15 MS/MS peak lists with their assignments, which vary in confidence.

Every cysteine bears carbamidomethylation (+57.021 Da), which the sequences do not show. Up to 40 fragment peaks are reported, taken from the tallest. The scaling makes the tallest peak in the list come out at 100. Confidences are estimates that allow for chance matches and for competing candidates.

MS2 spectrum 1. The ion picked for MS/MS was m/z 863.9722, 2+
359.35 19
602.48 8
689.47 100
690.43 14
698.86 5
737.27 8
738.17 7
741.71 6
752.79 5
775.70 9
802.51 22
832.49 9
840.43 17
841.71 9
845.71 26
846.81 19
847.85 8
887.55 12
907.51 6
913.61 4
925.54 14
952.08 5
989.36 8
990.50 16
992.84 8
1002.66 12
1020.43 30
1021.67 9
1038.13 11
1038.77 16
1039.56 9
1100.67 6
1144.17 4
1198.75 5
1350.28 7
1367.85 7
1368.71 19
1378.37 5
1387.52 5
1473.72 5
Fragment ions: 737.27 is y13++ | 840.43 is b7 | 887.55 is y8 | 1100.67 is y10 | 1473.72 is y13
Ranking:
  (+26)-VKEDENVPFLLVGNK, low

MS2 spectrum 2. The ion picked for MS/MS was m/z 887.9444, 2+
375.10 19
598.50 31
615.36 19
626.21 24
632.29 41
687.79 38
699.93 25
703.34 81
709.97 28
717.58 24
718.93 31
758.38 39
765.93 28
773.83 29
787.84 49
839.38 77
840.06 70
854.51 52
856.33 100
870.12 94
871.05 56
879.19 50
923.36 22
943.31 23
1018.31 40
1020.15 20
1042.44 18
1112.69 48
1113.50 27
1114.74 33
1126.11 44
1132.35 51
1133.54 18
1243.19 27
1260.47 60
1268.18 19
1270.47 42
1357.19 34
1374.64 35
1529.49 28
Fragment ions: 615.36 is a6 | 626.21 is b6-NH3 | 632.29 is y5 | 687.79 is y12++ | 703.34 is y6 | 758.38 is b7 | 787.84 is y14++ | 879.19 is precursor-H2O++ | 1132.35 is y10 | 1133.54 is y10 isotope | 1260.47 is y11 | 1374.64 is y12
Ranking:
  LSSLNQDNSLAE(me)DNLK, very low
  LSSLNQDNSLAED(me)NLK, very low
The fragments leave the site open.

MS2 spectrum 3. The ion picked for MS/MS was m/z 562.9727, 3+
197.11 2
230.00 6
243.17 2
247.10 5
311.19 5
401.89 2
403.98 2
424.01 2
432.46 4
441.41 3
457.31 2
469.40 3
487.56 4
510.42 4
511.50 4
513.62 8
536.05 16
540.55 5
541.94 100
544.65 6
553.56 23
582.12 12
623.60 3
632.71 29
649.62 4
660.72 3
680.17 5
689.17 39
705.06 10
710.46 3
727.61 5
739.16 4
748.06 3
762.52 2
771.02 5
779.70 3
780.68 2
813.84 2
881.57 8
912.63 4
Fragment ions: 311.19 is b2 | 424.01 is b3 | 513.62 is y10++ | 582.12 is y11++ | 632.71 is y12++ | 689.17 is y13++ | 727.61 is b13++ | 771.02 is b14++ | 912.63 is y9
Ranking:
  M(diox)M(ox)LTHLVVRPGLGSK, high

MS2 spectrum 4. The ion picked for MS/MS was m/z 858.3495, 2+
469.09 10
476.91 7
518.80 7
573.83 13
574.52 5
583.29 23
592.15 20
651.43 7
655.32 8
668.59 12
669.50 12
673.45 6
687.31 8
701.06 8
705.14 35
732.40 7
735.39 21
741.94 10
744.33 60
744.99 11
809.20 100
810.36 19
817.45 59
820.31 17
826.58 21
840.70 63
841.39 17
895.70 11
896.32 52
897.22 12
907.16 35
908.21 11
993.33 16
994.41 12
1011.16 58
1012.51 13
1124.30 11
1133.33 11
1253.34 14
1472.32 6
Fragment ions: 469.09 is y3 | 583.29 is y4 | 592.15 is b5 | 687.31 is b6-H2O | 701.06 is y11++ | 705.14 is b6 | 735.39 is y12-H2O++ | 744.33 is y12++ | 809.20 is y6 | 810.36 is y6 isotope | 820.31 is b7 | 896.32 is y7 | 897.22 is y7 isotope | 907.16 is b8 | 908.21 is b8 isotope | 993.33 is y8-H2O | 994.41 is y8-H2O isotope | 1011.16 is y8 | 1124.30 is y9 | 1133.33 is b10 | 1253.34 is y10
Ranking:
  DISM(ox)EIDSPENMM(diox)R, low
  DISM(ox)EIDSPENM(diox)MR, low
The fragments leave the site open.

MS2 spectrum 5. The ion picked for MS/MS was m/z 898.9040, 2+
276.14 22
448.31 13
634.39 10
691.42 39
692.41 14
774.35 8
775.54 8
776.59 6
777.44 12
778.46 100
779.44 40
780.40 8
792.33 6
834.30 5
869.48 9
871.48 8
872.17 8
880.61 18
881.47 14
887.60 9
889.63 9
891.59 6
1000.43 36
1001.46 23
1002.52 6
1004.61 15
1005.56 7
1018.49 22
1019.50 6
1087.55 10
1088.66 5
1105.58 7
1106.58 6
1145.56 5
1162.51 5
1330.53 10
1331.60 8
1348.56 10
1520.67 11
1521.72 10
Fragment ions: no ion series assigned
Ranking: unassigned

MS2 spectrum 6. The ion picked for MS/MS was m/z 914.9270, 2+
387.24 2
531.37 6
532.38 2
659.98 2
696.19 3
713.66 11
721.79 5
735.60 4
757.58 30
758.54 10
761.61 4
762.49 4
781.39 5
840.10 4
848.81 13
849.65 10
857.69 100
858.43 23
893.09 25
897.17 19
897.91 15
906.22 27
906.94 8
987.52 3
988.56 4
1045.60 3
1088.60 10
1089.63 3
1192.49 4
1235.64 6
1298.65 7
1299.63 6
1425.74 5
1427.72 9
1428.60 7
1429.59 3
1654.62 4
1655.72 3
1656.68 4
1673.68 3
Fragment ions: 387.24 is b4 | 531.37 is y4 | 532.38 is y4 isotope | 696.19 is a6 | 721.79 is y11++ | 757.58 is y12++ | 761.61 is y6 | 848.81 is y14-H2O++ | 857.69 is y14++ | 906.22 is precursor-H2O++ | 987.52 is y8-NH3 | 1088.60 is y9-NH3 | 1089.63 is y9-NH3 isotope | 1235.64 is y10-NH3 | 1298.65 is b11 | 1299.63 is b11 isotope | 1425.74 is y11-NH3 | 1427.72 is b12 | 1428.60 is b12 isotope | 1654.62 is b14 | 1655.72 is b14 isotope
Ranking:
  DAEAW(kyn)FTSRTEELNR, high

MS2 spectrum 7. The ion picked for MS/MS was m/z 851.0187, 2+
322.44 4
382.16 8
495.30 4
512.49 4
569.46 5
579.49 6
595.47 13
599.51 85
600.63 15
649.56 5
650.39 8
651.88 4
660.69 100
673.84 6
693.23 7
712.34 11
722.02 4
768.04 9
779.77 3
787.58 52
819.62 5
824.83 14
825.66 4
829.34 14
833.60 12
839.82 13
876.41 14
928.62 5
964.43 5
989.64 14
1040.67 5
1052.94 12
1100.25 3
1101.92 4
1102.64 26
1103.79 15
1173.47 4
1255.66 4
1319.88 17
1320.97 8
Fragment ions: 382.16 is b3 | 599.51 is y5 | 600.63 is y5 isotope | 649.56 is b6 | 660.69 is y12++ | 712.34 is y6 | 876.41 is b8 | 989.64 is b9 | 1052.94 is y9 | 1102.64 is b10 | 1103.79 is b10 isotope | 1319.88 is y12 | 1320.97 is y12 isotope
Ranking:
  (+26)-ILEPGLNILIPVLDR, low

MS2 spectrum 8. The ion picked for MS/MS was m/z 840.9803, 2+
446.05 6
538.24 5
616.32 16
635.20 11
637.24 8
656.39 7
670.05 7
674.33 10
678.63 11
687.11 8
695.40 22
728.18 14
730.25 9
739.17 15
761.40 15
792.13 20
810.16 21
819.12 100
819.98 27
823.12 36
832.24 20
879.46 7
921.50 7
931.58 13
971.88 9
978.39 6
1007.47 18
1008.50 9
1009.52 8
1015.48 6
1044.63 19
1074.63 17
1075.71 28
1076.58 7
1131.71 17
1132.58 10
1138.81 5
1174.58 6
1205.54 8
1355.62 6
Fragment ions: 446.05 is y4 | 616.32 is y6 | 635.20 is y12++ | 637.24 is b6 | 678.63 is y13++ | 728.18 is y14++ | 832.24 is precursor-H2O++ | 931.58 is y9 | 1044.63 is y10 | 1131.71 is y11 | 1132.58 is y11 isotope | 1355.62 is y13
Ranking:
  (+26)-TVVSHSLTTLGLEVAK, high

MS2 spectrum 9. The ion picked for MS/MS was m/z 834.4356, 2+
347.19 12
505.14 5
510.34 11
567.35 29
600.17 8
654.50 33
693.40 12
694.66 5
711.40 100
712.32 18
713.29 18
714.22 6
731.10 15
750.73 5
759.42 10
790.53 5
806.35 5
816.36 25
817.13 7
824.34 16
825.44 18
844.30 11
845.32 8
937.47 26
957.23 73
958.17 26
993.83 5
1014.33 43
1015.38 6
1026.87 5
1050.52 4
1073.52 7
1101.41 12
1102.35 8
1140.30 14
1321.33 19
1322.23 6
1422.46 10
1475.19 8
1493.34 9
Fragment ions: 347.19 is y3 | 510.34 is y4 | 567.35 is y5 | 600.17 is b5-H2O | 654.50 is y6 | 711.40 is y7 | 712.32 is y7 isotope | 713.29 is b6-H2O | 714.22 is b6-H2O isotope | 731.10 is b6 | 806.35 is y8-H2O | 816.36 is a7 | 824.34 is y8 | 825.44 is precursor-H2O++ | 844.30 is b7 | 937.47 is y9 | 957.23 is b8 | 958.17 is b8 isotope | 1014.33 is b9 | 1015.38 is b9 isotope | 1050.52 is y10 | 1073.52 is a10 | 1101.41 is b10 | 1102.35 is b10 isotope | 1140.30 is b11-H2O | 1321.33 is b12 | 1322.23 is b12 isotope | 1422.46 is b13
Ranking:
  (+26)-LFDESILIGSGYTAR, high

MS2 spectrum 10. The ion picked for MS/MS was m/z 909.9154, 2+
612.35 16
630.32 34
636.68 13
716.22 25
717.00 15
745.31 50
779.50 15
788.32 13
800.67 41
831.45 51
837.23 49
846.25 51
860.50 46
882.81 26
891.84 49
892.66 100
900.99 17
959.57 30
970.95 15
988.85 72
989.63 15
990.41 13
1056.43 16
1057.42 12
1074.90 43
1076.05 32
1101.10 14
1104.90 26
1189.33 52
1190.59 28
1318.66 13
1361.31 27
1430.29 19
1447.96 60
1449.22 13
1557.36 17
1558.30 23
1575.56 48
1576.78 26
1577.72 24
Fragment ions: 612.35 is y5-H2O | 630.32 is y5 | 716.22 is b6 | 745.31 is y6 | 831.45 is b7 | 837.23 is b14++ | 860.50 is y7 | 900.99 is precursor-H2O++ | 959.57 is b8 | 988.85 is y8 | 1056.43 is b9-H2O | 1057.42 is b9-H2O isotope | 1189.33 is b10 | 1318.66 is b11 | 1575.56 is b13
Ranking:
  GE(me)KEEEDKDDEEKPK, low
  GEKE(me)EEDKDDEEKPK, low
  GEKEE(me)EDKDDEEKPK, very low
  GEKEEE(me)DKDDEEKPK, very low
The fragments leave the site open.

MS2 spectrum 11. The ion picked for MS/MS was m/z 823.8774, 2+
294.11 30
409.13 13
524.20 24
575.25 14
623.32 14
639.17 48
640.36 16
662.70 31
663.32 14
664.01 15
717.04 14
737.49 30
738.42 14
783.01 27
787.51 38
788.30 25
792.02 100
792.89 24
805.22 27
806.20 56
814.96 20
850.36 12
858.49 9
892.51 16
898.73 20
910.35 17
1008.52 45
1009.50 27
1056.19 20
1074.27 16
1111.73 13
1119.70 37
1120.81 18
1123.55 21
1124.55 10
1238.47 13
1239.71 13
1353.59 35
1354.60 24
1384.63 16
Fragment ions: 294.11 is y2 | 409.13 is y3 | 524.20 is y4 or b4 | 623.32 is y5 | 639.17 is b5 | 640.36 is b5 isotope | 737.49 is y6 | 738.42 is y6 isotope | 814.96 is precursor-H2O++ | 850.36 is y7 | 910.35 is b8 | 1008.52 is y9 | 1009.50 is y9 isotope | 1123.55 is y10 or b10 | 1238.47 is b11 | 1353.59 is b12 | 1354.60 is b12 isotope
Ranking:
  (fo)-HINMDGTINVDDFK, moderate

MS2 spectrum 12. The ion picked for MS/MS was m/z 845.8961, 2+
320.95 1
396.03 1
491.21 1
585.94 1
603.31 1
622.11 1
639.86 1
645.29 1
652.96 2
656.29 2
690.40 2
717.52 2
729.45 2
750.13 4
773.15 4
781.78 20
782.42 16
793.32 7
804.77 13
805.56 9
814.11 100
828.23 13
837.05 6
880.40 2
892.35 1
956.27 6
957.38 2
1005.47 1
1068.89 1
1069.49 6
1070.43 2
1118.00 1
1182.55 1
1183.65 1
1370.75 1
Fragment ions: 396.03 is b3 | 656.29 is y6 | 793.32 is y7 | 837.05 is precursor-H2O++ | 880.40 is b7-H2O | 956.27 is y8 | 957.38 is y8 isotope | 1069.49 is y9 | 1070.43 is y9 isotope
Ranking:
  M(diox)TMLLLYHSTM(ox)SSK, very low
  MTM(diox)LLLYHSTM(ox)SSK, very low
The fragments leave the site open.

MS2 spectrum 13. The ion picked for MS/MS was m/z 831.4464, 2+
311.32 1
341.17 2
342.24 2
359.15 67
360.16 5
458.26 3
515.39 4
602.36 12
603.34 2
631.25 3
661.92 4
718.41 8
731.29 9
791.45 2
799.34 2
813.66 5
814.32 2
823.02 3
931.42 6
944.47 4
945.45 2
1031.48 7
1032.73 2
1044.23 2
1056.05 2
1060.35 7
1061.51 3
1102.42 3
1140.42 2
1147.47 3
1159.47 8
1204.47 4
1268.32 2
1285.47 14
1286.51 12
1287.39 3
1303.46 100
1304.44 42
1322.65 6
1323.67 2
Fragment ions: 359.15 is y3 | 360.16 is y3 isotope | 458.26 is y4 | 515.39 is y5 | 602.36 is y6 | 603.34 is y6 isotope | 661.92 is y13++ | 718.41 is y14++ | 1060.35 is b10 | 1061.51 is b10 isotope | 1147.47 is b11 | 1159.47 is y12 | 1204.47 is b12 | 1285.47 is b13-H2O | 1303.46 is b13 | 1304.44 is b13 isotope | 1322.65 is y13 | 1323.67 is y13 isotope
Ranking:
  (+26)-SLIYAASSLQSGVPSR, low

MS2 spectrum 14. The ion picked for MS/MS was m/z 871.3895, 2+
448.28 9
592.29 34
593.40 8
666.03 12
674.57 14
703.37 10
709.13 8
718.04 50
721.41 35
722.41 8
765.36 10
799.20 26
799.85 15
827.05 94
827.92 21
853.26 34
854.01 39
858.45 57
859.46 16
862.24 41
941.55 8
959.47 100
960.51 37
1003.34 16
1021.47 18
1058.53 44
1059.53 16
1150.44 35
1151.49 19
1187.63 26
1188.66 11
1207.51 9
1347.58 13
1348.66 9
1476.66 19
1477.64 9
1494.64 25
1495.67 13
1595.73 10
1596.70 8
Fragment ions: 448.28 is b4 | 592.29 is y5 | 593.40 is y5 isotope | 862.24 is precursor-H2O++ | 1150.44 is b10 | 1151.49 is b10 isotope | 1207.51 is y10 | 1476.66 is y13-H2O | 1477.64 is y13-H2O isotope | 1494.64 is y13 | 1495.67 is y13 isotope | 1595.73 is b14 | 1596.70 is b14 isotope
Ranking:
  SCVTSCTKEPE(me)TSNK, very low
  SCVTSCTKE(me)PETSNK, very low
The fragments leave the site open.

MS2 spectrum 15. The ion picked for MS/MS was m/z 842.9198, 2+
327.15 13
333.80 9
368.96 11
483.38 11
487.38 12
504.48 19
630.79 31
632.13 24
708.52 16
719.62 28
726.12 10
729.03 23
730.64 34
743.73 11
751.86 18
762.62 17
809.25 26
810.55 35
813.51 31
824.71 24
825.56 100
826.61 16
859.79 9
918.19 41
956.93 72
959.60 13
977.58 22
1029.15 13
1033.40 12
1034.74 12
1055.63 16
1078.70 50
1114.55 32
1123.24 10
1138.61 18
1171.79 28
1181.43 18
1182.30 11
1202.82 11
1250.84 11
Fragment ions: 483.38 is b5 | 487.38 is y5-NH3 | 504.48 is y5 | 708.52 is y7 | 956.93 is y9 | 959.60 is b9-H2O | 977.58 is b9 | 1034.74 is b10 | 1055.63 is y10 | 1202.82 is y11
Ranking:
  (+26)-GGDINFVFTGFSVNGK, high

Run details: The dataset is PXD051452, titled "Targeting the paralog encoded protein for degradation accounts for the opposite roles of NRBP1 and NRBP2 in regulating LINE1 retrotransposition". Material from Homo sapiens was analysed. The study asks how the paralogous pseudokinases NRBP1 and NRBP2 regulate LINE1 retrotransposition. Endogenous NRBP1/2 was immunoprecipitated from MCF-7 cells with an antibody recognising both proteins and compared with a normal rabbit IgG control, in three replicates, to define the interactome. Proteolysis was carried out with trypsin. Low-resolution MS/MS; allow 0.5 m/z on fragment masses.